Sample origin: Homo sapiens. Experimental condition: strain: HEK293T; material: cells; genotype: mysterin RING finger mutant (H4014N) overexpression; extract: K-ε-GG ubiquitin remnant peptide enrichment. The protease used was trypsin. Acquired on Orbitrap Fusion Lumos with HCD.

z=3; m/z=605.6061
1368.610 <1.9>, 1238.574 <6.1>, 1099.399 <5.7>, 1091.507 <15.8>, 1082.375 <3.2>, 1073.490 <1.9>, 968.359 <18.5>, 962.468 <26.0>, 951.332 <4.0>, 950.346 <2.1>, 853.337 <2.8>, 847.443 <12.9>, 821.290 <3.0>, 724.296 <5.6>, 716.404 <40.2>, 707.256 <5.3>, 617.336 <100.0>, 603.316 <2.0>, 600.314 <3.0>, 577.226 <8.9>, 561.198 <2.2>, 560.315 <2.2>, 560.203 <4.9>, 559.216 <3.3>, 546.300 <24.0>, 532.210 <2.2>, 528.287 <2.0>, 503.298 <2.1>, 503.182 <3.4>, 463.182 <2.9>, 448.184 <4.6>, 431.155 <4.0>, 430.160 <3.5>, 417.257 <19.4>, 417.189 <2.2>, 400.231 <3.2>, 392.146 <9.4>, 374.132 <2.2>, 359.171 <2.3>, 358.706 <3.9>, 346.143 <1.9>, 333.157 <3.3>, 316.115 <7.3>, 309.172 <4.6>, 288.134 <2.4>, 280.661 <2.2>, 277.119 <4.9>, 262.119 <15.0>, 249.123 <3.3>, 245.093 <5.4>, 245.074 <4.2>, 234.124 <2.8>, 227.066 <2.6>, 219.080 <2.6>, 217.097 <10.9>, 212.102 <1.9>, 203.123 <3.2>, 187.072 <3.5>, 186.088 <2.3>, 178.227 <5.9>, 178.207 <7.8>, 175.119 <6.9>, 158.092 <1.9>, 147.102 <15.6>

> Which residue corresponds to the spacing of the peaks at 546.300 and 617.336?
The residue mass of alanine (A) is 71.037, which matches the gap of 71.036.

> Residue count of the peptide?
14 residues long.

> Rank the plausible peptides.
{"FNADEFEDMVAEK[GG]R": "high"}

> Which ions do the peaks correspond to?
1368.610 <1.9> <unknown>, 1238.574 <6.1> <y9>, 1099.399 <5.7> <b9>, 1091.507 <15.8> <y8>, 1082.375 <3.2> <b9-NH3>, 1073.490 <1.9> <unknown>, 968.359 <18.5> <b8>, 962.468 <26.0> <y7>, 951.332 <4.0> <b8-NH3>, 950.346 <2.1> <b8-H2O>, 853.337 <2.8> <b7>, 847.443 <12.9> <y6>, 821.290 <3.0> <unknown>, 724.296 <5.6> <b6>, 716.404 <40.2> <y5>, 707.256 <5.3> <unknown>, 617.336 <100.0> <y4>, 603.316 <2.0> <unknown>, 600.314 <3.0> <y4-NH3>, 577.226 <8.9> <b5>, 561.198 <2.2> <unknown>, 560.315 <2.2> <unknown>, 560.203 <4.9> <b5-NH3>, 559.216 <3.3> <b5-H2O>, 546.300 <24.0> <y3>, 532.210 <2.2> <unknown>, 528.287 <2.0> <y3-H2O>, 503.298 <2.1> <unknown>, 503.182 <3.4> <unknown>, 463.182 <2.9> <ADEF internal>, 448.184 <4.6> <b4>, 431.155 <4.0> <b4-NH3>, 430.160 <3.5> <NADE internal>, 417.257 <19.4> <y2>, 417.189 <2.2> <unknown>, 400.231 <3.2> <y2-NH3>, 392.146 <9.4> <DEF internal>, 374.132 <2.2> <DEF-H2O internal>, 359.171 <2.3> <unknown>, 358.706 <3.9> <y5^2>, 346.143 <1.9> <DMV internal>, 333.157 <3.3> <b3>, 316.115 <7.3> <ADE internal>, 309.172 <4.6> <y4^2>, 288.134 <2.4> <unknown>, 280.661 <2.2> <unknown>, 277.119 <4.9> <EF internal>, 262.119 <15.0> <b2>, 249.123 <3.3> <EF-CO internal>, 245.093 <5.4> <b2-NH3>, 245.074 <4.2> <unknown>, 234.124 <2.8> <a2>, 227.066 <2.6> <unknown>, 219.080 <2.6> <unknown>, 217.097 <10.9> <unknown>, 212.102 <1.9> <unknown>, 203.123 <3.2> <unknown>, 187.072 <3.5> <AD internal>, 186.088 <2.3> <NA internal>, 178.227 <5.9> <unknown>, 178.207 <7.8> <unknown>, 175.119 <6.9> <y1>, 158.092 <1.9> <y1-NH3>, 147.102 <15.6> <unknown>

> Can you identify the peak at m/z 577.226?
At m/z 577.226: b5, corresponding to the first 5 residues (FNADE), charge 1+.